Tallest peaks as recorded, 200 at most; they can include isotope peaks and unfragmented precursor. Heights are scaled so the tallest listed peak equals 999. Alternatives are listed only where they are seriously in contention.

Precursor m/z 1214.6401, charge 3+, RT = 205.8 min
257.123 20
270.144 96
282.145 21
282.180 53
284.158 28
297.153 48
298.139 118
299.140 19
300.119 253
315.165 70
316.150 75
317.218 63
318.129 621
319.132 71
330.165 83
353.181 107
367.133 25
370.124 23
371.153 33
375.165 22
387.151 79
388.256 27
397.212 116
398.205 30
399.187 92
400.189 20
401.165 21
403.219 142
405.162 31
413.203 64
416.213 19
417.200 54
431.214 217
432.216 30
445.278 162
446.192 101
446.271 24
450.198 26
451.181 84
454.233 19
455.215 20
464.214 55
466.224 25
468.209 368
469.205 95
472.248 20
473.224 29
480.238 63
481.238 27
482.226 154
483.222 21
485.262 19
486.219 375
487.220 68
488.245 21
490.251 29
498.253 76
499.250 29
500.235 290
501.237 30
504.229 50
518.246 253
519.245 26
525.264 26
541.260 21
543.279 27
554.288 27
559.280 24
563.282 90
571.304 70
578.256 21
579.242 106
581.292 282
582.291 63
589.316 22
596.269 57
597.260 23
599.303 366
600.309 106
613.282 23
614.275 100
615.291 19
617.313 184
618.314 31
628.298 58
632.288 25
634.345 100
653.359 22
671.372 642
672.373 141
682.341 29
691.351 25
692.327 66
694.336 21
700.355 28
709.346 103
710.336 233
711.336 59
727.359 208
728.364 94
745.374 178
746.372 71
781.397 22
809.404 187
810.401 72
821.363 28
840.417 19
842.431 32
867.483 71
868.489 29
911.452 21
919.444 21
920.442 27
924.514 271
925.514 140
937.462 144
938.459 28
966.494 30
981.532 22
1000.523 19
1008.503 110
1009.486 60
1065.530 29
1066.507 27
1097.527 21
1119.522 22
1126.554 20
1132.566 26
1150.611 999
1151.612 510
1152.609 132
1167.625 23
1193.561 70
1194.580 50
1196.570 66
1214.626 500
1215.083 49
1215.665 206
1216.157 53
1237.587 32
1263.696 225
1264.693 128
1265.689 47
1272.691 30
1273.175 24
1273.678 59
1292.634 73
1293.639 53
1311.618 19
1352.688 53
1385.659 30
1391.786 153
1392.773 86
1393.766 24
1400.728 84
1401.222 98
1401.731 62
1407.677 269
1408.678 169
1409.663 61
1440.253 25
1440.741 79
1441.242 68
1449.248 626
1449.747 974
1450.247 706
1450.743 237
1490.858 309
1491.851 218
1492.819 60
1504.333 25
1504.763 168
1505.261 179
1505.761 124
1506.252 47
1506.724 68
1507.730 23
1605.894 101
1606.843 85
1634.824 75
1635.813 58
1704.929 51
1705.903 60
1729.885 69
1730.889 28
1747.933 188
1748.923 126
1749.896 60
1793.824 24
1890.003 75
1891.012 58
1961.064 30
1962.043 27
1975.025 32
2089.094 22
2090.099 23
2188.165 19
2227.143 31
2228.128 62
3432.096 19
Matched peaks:
- 317.218: y3 +GLK
- 388.256: y4 +A
- 445.278: y5 +G
- 671.372: y7 +PE
- 867.483: y9 +PV
- 924.514: y10 +G
- 1150.611: y12 +PE
- 1263.696: y13 +L
- 1391.786: y14 +K
- 1490.858: y15 +V
- 1605.894: y16 +D
- 1704.929: y17 +V
- 1961.064: y20 +AGQ
- 2188.165: y22 +VQ
- 1273.175: y25^2+ +DLE
- 1400.728: y28^2+ +PSA
- 1449.248: y29^2+ +P
- 318.129: b3 +TTD
- 431.214: b4 +L
- 518.246: b5 +S
- 617.313: b6 +V
- 745.374: b7 +Q
- 842.431: b8 +P
- 653.359: y7-H2O
- 1440.253: y29-H2O^2+
- 1440.741: y29-NH3^2+
- 1504.763: y30-NH3^2+
- 300.119: b3-H2O
- 413.203: b4-H2O
- 500.235: b5-H2O
- 599.303: b6-H2O
- 727.359: b7-H2O
- 1008.503: b10-H2O
- 1009.486: b10-NH3
- 403.219: a4
- 490.251: a5
- 589.316: a6
- 1214.626: p^3+
- 257.123: QAG internal
- 282.145: PPS internal
- 297.153: SVQ-H2O internal
- 298.139: DLS-H2O internal
- 315.165: SVQ internal
- 316.150: DLS internal
- 330.165: TDL internal
- 353.181: PPSA internal
- 371.153: PSAD internal
- 417.200: TDLS internal
- 468.209: PPSAD internal
- 525.264: PEGAGL internal
- 581.292: PPSADL internal
- 613.282: PSADLE internal
- 299.140: DLS-H2O internal 13C
- 319.132: b3 13C
- 432.216: b4 13C
- 501.237: b5-H2O 13C
- 519.245: b5 13C
- 582.291: PPSADL internal 13C
- 600.309: b6-H2O 13C
- 618.314: b6 13C
- 672.373: y7 13C
- 728.364: b7-H2O 13C
- 746.372: b7 13C
- 868.489: y9 13C
- 925.514: y10 13C
- 1151.612: y12 13C
- 1152.609: y12 13C2
- 1264.693: y13 13C
- 1265.689: y13 13C2
- 1273.678: y25^2+ 13C
- 1401.222: y28^2+ 13C
- 1401.731: y28^2+ 13C2
- 1441.242: y29-NH3^2+ 13C
- 1449.747: y29^2+ 13C
- 1450.247: y29^2+ 13C2
- 1450.743: y29^2+ 13C3
- 1491.851: y15 13C
- 1505.261: y30-NH3^2+ 13C
- 1505.761: y30-NH3^2+ 13C2
- 1506.252: y30-NH3^2+ 13C3
Leading candidate: TTDLSVQPPSADLEVQAGQVDVKLPEGPVPEGAGLK [99%]
PTMs: none
Formula: C159H261N41O56
Calculated monoisotopic mass: 3640.8836 Da
Explained intensity: 66%
Bond coverage: 21 of 35
Source protein: Protein AHNAK2 (AHNAK2, Q8IVF2)
Measured neutral mass: 3640.898 Da

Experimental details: Source species: Homo sapiens. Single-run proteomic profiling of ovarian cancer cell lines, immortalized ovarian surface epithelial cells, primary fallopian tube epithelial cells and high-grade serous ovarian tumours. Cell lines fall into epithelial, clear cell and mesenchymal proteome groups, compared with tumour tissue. Experimental condition: material: cell line; strain: OVKATE. enzyme=trypsin. Frag. method: HCD.